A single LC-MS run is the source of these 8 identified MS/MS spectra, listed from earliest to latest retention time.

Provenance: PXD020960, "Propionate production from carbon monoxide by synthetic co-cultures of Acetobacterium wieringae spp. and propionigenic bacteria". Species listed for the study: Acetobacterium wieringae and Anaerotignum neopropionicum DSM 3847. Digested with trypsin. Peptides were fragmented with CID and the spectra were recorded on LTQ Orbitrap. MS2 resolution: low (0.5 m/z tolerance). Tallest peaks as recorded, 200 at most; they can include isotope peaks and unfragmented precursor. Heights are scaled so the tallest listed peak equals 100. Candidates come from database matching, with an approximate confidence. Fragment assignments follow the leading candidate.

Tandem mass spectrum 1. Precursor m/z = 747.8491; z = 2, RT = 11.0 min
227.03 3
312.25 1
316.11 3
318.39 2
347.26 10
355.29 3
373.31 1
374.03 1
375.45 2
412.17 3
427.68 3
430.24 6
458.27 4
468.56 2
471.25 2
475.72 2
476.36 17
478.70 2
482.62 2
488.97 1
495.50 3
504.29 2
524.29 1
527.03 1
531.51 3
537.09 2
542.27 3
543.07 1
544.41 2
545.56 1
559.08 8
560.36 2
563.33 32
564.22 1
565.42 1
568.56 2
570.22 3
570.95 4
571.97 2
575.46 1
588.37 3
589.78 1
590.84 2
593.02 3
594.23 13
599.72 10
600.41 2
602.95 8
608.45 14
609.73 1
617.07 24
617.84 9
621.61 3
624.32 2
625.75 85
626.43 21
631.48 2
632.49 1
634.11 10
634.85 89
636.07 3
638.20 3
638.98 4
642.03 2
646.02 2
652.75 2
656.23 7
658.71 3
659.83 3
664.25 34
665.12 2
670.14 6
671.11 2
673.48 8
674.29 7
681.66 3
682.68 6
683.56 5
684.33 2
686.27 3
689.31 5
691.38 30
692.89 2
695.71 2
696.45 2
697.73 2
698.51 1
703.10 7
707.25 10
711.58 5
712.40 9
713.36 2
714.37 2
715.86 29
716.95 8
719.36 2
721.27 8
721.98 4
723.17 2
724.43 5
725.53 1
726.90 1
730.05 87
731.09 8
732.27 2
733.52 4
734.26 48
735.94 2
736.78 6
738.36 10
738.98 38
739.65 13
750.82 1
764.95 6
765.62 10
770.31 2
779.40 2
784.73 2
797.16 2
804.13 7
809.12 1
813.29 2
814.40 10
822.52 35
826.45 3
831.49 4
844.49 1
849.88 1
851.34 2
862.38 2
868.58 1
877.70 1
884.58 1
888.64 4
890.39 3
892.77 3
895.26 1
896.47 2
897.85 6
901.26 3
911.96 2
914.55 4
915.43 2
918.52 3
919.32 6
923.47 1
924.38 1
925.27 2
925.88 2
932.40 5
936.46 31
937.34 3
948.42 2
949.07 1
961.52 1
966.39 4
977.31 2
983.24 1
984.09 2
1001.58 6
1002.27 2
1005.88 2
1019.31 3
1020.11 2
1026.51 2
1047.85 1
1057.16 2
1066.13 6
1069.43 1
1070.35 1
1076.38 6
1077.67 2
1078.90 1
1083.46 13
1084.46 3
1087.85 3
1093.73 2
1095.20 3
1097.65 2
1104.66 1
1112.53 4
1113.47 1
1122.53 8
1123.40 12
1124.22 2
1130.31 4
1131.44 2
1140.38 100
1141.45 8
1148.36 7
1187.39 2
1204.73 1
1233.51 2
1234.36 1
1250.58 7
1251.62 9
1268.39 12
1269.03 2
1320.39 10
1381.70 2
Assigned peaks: 1140.38 y11 | 634.85 y12^2 | 738.98 precursor-18^2 | 822.52 y8 | 664.25 y6 | 563.33 y5 | 936.46 y9 | 691.38 y13^2 | 476.36 y4 | 1083.46 y10 | 1268.39 y12 | 1123.40 y11-17 | 347.26 y3 | 1320.39 b13 | 814.40 b8-17 | 765.62 y7 | 1251.62 y12-17 | 712.40 b7-18 | 559.08 b5 | 1122.53 y11-18 | 673.48 b6 | 1141.45 y11+i | 1250.58 y12-18 | 1001.58 b10-18 | 932.40 b9 | 831.49 b8 | 458.27 y4-18 | 914.55 b9-18 | 355.29 b3 | 1084.46 y10+i | 937.34 y9+i | 665.12 y6+i | 1124.22 y11-17+i | 564.22 y5+i
Match: ILQGM(ox)NGTTSEGDR, probability 99%
PTMs: oxidation on M5
Monoisotopic mass: 1493.6780 Da
Matched intensity: 42%
Source protein: Flagellin N-terminal domain-containing protein (FXB42_08720, A0A5D0WQ52)
Protein's organism: Acetobacterium wieringae
Measured neutral mass: 1493.684 Da

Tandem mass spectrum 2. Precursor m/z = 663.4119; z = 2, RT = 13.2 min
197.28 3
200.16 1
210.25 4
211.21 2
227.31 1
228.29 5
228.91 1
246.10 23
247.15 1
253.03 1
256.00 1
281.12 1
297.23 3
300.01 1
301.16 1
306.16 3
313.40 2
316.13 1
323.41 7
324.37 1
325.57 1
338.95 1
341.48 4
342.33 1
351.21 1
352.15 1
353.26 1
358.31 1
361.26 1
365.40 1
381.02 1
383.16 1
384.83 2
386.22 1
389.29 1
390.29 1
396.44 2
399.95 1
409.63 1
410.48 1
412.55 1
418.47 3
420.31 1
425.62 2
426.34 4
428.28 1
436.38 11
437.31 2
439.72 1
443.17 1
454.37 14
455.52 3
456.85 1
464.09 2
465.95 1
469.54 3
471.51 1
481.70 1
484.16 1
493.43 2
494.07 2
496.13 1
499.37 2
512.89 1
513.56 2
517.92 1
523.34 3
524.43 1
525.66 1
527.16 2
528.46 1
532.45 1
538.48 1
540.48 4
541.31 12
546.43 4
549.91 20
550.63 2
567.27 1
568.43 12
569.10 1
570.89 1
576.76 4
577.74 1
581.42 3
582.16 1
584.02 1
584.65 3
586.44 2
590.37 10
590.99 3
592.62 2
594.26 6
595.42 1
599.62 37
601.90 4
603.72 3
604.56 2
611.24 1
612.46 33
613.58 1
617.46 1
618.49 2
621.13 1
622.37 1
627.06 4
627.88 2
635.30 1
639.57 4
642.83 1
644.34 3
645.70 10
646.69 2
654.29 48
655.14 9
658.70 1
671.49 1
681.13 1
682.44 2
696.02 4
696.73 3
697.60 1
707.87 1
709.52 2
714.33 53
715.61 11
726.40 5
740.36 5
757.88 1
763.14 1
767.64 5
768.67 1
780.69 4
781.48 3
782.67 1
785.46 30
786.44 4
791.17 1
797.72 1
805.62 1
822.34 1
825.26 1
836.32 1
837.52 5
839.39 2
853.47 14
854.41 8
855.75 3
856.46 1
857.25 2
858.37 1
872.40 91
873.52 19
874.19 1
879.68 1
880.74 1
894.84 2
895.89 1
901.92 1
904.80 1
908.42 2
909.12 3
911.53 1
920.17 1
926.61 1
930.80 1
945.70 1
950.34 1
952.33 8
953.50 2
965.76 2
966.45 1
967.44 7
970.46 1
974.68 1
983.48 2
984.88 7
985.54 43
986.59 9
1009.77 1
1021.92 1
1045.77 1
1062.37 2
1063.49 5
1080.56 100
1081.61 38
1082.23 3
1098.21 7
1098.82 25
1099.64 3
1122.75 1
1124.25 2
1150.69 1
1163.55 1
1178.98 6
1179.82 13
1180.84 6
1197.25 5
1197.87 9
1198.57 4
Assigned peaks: 1080.56 b11 | 872.40 y9 | 714.33 y7 | 654.29 precursor-18^2 | 985.54 y10 | 1081.61 b11+i | 599.62 y12^2 | 612.46 b6 | 785.46 y8 | 1098.82 y11 | 246.10 y2 | 549.91 y11^2 | 873.52 y9+i | 454.37 b4 | 1179.82 b12 | 541.31 b5 | 436.38 b4-18 | 590.37 b12^2 or y12-18^2 | 1197.87 y12 | 986.59 y10+i | 1180.84 b12+i | 426.34 a4 | 780.69 b8 | 546.43 y5 | 210.25 b2-18 | 786.44 y8+i | 455.52 b4+i | 1099.64 y11+i | 523.34 b5-18 | 613.58 b6+i
Match: KVIISAPAKGDVK, probability 99%
PTMs: none
Monoisotopic mass: 1324.8078 Da
Matched intensity: 65%
Source protein: Glyceraldehyde-3-phosphate dehydrogenase (gap, A0A5D0WNV3)
Protein's organism: Acetobacterium wieringae
Measured neutral mass: 1324.809 Da

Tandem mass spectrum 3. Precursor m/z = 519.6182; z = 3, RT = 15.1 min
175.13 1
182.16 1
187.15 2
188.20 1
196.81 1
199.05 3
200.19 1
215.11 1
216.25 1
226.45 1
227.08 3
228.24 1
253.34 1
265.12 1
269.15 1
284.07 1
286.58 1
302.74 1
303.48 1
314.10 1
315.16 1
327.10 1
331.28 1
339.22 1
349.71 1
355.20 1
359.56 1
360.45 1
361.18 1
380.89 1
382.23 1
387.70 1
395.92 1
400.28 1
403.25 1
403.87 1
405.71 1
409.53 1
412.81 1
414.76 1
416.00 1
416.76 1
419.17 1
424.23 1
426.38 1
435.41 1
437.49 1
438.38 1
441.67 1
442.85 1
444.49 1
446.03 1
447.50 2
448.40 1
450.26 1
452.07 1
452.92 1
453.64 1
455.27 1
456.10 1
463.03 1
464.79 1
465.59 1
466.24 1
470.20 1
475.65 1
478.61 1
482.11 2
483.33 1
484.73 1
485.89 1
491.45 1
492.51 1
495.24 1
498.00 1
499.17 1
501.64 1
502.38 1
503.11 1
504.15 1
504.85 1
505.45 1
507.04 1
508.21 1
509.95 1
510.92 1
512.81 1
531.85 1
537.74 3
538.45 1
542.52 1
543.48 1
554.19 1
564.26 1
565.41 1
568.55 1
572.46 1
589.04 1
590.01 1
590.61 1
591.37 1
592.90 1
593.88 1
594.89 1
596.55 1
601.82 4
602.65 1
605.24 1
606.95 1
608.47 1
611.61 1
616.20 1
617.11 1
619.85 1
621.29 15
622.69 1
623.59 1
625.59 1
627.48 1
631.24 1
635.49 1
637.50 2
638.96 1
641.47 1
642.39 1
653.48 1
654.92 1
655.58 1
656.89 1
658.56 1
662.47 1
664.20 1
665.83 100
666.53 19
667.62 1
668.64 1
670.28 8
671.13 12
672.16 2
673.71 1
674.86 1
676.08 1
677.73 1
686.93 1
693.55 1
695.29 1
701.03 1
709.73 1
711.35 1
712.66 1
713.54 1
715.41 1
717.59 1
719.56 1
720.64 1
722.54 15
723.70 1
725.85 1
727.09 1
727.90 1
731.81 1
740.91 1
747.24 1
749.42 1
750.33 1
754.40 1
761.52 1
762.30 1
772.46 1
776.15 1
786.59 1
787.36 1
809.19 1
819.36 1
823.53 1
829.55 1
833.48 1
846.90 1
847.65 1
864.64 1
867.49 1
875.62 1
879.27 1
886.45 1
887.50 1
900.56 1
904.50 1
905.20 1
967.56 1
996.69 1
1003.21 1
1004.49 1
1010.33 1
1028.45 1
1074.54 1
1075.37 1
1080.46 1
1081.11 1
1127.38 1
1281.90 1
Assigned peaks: 665.83 y13^2 | 722.54 y14^2 | 601.82 y11^2 | 227.08 b2 | 199.05 a2 | 537.74 y10^2 | 637.50 y12^2
Match: ILGAQAVGQEGTEKR, probability 90%
PTMs: none
Monoisotopic mass: 1555.8318 Da
Matched intensity: 53%
Measured neutral mass: 1555.833 Da

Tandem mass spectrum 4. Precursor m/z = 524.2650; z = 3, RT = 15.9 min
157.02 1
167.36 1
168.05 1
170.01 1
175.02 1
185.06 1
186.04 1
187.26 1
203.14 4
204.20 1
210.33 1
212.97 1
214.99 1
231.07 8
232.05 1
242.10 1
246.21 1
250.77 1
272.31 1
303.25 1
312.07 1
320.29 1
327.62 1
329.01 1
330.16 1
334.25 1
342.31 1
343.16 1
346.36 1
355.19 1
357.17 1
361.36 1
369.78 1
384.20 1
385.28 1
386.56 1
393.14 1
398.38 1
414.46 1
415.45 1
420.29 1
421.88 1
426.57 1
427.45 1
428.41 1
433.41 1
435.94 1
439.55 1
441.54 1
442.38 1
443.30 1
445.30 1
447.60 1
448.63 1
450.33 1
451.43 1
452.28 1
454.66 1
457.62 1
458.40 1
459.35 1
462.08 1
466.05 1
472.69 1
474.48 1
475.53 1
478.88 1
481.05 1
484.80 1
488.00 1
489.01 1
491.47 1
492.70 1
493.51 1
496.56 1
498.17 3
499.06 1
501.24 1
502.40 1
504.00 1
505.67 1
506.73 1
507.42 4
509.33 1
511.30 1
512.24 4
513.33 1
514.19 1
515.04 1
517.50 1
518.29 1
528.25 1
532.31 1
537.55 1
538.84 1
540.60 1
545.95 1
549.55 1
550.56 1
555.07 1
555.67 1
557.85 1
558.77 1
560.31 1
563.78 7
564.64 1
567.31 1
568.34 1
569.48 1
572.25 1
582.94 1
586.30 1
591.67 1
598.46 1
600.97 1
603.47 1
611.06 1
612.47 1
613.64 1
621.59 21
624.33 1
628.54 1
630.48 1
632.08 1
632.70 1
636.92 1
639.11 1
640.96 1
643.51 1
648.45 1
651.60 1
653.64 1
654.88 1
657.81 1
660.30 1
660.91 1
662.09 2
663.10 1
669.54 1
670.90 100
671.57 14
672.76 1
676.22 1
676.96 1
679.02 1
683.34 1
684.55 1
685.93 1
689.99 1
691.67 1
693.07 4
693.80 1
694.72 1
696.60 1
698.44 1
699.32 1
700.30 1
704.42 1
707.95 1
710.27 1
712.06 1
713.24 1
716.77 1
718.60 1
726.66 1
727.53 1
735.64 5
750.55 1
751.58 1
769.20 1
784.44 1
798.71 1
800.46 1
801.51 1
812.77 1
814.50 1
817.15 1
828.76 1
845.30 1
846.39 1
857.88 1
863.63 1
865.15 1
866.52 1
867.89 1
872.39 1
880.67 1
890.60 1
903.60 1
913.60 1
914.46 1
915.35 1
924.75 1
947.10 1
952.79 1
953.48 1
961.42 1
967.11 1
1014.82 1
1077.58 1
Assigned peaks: 670.90 y12^2 | 621.59 y11^2 | 231.07 b2 | 735.64 y13^2 | 507.42 y9^2 | 203.14 a2 | 498.17 y9-18^2
Match: TEVDLNGEREPGVR, probability 99%
PTMs: none
Monoisotopic mass: 1569.7747 Da
Matched intensity: 63%
Source protein: Trifunctional nucleotide phosphoesterase protein YfkN (yfkN, A0A136WB94)
Protein's organism: Anaerotignum neopropionicum
Measured neutral mass: 1569.773 Da

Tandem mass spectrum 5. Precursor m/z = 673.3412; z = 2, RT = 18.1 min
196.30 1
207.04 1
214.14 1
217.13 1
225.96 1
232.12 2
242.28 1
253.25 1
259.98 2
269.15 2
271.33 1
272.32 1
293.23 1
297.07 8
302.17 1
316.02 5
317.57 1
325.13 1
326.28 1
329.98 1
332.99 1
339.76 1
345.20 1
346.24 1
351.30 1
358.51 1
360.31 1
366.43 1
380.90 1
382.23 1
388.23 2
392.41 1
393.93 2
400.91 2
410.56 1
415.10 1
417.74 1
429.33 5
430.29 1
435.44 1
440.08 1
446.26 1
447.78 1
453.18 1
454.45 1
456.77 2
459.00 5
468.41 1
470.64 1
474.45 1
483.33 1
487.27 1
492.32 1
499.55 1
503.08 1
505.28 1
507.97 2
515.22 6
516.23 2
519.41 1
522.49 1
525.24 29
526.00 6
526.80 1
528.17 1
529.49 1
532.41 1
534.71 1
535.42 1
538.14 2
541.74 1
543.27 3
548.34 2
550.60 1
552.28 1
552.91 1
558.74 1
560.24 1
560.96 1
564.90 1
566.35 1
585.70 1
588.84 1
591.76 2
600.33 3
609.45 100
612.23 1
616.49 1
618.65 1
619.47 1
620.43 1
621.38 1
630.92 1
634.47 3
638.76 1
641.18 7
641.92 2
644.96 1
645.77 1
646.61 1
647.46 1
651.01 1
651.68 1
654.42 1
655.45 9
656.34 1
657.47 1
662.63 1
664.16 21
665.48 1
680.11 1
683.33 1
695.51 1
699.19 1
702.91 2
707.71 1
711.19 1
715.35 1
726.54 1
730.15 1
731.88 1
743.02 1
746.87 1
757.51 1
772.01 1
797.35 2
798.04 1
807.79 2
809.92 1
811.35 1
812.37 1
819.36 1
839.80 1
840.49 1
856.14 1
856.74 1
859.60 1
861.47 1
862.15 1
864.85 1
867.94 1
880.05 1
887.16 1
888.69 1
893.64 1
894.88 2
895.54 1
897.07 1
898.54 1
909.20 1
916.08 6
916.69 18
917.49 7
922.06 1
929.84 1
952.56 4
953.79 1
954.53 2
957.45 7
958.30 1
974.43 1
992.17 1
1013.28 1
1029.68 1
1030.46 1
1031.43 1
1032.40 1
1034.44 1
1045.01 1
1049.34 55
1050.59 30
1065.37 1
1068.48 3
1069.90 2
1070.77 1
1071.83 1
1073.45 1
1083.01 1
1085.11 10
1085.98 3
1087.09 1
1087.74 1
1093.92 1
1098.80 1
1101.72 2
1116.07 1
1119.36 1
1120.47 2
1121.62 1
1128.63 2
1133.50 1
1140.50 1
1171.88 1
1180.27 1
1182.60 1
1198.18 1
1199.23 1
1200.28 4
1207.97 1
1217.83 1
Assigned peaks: 609.45 y12^2 | 1049.34 y10 | 525.24 y10^2 | 664.16 precursor-18^2 | 297.07 b4 | 952.56 y9 | 1120.47 y11 | 1121.62 y11+i
Match: GAPAPGSTENAFVK, probability 90%
PTMs: none
Monoisotopic mass: 1344.6674 Da
Matched intensity: 43%
Source protein: Glycosyl hydrolase family 98 putative carbohydrate-binding module domain-containing protein (FXB42_00115, A0A5D0WUU6)
Protein's organism: Acetobacterium wieringae
Measured neutral mass: 1344.668 Da

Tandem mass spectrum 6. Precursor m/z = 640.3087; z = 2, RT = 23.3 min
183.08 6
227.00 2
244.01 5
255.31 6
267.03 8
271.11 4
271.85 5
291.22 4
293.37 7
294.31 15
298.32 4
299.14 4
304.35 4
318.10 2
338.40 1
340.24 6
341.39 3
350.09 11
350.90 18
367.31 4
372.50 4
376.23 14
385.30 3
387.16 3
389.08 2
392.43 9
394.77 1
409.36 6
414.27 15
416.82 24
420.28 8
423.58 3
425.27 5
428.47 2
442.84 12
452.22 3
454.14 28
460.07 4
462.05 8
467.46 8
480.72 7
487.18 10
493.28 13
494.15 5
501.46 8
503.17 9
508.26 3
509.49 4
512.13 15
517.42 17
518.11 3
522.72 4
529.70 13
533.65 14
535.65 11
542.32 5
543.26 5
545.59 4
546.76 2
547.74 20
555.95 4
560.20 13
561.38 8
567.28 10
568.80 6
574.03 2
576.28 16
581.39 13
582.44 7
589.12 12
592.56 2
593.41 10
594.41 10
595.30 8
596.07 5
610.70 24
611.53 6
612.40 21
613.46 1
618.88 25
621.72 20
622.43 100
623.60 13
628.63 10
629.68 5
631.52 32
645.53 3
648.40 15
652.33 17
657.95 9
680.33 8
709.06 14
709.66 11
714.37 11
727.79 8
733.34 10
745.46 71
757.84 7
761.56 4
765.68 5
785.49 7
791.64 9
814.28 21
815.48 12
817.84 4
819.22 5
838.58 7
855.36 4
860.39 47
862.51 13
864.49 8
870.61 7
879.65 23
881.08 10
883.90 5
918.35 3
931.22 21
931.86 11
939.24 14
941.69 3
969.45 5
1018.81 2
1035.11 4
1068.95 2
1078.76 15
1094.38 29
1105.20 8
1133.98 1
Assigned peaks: 745.46 y6 | 860.39 y7 | 631.52 precursor-18^2 | 1094.38 y9 | 547.74 y9^2 | 648.40 y5 | 420.28 b4 | 518.11 b5-17
Match: GQYADPC(cam)SIIR, probability 99%
PTMs: carbamidomethylation on C7
Monoisotopic mass: 1278.6027 Da
Matched intensity: 17%
Measured neutral mass: 1278.603 Da

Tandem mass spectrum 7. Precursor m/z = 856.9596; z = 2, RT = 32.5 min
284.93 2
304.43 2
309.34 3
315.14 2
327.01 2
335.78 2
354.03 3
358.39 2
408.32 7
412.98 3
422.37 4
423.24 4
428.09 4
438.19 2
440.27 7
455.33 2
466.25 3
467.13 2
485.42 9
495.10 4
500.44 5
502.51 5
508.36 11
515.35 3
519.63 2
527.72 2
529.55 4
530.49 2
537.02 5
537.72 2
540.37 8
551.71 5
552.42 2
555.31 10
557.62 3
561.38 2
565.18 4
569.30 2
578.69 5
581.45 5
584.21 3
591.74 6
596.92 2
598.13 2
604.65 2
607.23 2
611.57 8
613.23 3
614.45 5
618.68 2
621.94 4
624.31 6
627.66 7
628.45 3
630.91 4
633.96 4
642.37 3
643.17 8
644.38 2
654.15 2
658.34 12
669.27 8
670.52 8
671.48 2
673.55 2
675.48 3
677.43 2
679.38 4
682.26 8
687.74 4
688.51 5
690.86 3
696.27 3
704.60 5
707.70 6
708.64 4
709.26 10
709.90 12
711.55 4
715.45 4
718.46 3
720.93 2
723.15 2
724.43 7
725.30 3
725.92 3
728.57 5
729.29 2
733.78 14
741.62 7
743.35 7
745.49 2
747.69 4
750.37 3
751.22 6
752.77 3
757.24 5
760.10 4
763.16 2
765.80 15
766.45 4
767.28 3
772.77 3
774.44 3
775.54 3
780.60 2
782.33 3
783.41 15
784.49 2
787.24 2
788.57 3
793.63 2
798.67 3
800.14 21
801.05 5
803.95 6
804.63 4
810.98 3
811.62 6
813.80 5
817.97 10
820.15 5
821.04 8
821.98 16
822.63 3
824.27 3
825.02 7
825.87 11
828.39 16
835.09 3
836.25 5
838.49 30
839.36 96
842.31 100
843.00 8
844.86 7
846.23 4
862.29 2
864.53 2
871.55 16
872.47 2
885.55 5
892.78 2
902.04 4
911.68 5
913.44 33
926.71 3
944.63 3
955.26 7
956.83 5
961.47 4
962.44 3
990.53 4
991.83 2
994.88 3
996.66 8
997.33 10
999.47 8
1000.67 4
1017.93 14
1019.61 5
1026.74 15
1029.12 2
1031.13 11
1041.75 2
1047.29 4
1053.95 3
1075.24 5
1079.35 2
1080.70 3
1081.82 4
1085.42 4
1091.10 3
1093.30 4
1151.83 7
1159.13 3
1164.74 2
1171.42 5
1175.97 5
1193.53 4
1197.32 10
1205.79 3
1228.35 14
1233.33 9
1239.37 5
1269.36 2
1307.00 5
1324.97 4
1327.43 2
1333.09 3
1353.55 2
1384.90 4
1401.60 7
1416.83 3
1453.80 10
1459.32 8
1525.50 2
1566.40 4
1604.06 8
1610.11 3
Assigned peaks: 842.31 y7 | 913.44 y8 | 800.14 y15^2 or b8 | 871.55 b9 | 1026.74 y9 | 783.41 b8-17 | 1228.35 y11 | 1453.80 b14 | 555.31 b6-17 | 485.42 b5 | 669.27 b7-18 | 782.33 b8-18 | 354.03 b4-18 | 745.49 y6 | 784.49 b8-17+i | 872.47 b9+i
Match: NVTGISDLAPIDEQIK, probability 90%
PTMs: none
Monoisotopic mass: 1711.8992 Da
Matched intensity: 22%
Source protein: ABC transporter substrate binding protein (CLNEO_05840, A0A136WIT1)
Protein's organism: Anaerotignum neopropionicum
Measured neutral mass: 1711.905 Da

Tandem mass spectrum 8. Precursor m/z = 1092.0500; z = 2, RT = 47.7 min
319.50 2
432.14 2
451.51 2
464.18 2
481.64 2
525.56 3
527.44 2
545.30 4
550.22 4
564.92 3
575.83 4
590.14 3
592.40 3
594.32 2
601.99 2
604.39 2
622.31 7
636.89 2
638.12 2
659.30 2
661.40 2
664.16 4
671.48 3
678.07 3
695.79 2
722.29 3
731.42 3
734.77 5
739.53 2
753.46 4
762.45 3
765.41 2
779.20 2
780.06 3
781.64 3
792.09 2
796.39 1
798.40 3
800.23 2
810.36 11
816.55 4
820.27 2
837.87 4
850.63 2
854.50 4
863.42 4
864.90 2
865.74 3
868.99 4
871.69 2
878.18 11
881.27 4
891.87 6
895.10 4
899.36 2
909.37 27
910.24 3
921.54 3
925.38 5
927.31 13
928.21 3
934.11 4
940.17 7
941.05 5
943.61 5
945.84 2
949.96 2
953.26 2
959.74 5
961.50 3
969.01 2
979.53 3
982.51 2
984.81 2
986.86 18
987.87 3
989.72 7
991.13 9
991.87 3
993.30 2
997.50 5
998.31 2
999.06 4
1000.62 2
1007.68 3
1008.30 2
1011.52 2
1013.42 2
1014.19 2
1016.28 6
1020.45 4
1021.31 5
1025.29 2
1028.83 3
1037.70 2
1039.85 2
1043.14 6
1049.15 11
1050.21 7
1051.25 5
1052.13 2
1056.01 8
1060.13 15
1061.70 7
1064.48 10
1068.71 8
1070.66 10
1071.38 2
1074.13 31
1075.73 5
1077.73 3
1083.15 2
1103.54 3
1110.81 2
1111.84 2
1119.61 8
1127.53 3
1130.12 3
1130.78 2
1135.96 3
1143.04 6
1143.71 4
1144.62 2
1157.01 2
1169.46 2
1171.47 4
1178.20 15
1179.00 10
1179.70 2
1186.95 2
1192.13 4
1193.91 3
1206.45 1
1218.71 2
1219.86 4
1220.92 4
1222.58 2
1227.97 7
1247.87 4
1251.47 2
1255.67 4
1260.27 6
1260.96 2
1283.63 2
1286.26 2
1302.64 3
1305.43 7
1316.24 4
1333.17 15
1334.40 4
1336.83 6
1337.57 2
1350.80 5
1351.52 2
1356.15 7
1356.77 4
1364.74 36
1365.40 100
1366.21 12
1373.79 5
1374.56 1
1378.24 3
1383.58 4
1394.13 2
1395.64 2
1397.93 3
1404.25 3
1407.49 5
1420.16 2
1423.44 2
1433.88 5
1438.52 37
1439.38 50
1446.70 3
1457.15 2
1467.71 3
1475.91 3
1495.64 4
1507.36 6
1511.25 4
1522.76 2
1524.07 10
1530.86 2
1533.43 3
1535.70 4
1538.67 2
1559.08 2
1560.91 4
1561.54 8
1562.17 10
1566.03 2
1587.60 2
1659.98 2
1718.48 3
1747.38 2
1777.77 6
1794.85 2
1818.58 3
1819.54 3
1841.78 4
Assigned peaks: 986.86 y20^2 | 878.18 y8 | 1064.48 b11 | 991.13 y9 | 1561.54 y15 | 1305.43 b14 | 622.31 b7 | 1777.77 b18 | 1446.70 y14-18 | 779.20 y7
Match: (pyro)-QVPSGGLPMDVGAIVC(cam)NVSTAK, probability 90%
PTMs: cyclisation to pyroglutamate on the N-terminus and carbamidomethylation on C16
Monoisotopic mass: 2182.0762 Da
Matched intensity: 8%
Measured neutral mass: 2182.085 Da